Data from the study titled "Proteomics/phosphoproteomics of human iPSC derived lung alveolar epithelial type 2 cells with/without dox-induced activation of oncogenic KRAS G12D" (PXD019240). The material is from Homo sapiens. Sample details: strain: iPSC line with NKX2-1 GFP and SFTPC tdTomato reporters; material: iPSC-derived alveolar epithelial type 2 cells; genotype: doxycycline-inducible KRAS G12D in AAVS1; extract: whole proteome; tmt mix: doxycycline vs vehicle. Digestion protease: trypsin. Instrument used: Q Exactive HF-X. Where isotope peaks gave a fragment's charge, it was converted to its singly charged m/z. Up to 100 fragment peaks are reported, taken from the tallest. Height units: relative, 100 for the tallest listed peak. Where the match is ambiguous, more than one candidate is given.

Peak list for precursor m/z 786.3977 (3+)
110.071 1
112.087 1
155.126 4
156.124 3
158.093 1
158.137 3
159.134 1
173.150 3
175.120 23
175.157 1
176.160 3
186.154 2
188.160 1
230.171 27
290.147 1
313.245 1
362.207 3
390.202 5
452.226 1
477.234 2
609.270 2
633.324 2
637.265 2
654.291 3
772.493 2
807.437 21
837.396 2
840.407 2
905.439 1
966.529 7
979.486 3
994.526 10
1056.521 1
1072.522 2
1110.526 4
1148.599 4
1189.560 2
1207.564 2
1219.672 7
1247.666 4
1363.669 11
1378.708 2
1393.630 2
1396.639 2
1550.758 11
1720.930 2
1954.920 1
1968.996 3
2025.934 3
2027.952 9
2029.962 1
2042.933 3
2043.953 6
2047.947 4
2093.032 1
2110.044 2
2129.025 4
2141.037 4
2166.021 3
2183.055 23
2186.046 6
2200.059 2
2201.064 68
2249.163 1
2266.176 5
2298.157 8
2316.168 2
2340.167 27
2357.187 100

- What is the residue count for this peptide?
  Length: 14 residues.

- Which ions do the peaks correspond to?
  175.120 y1, 290.147 y2, 807.437 y4, 979.486 y6, 1110.526 y7, 1363.669 y10, 1720.930 y11, 390.202 b1, 477.234 b2, 637.265 b3, 994.526 b4, 1148.599 b6, 1247.666 b7, 1378.708 b8, 1550.758 b10, 2183.055 b13, 158.093 y1-NH3, 905.439 y5-NH3, 362.207 a1, 609.270 a3, 966.529 a4, 1219.672 a7, 2357.187 precursor, 633.324 int(DK[TMT6plex]C[Carbamidomethyl]), 112.087 immonium R-NH3, 230.171 tag ion

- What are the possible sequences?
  {"[TMT6plex]-C[Carbamidomethyl]SC[Carbamidomethyl]K[TMT6plex]PGVMGDK[TMT6plex]C[Carbamidomethyl]DR": "very strong, 99%"}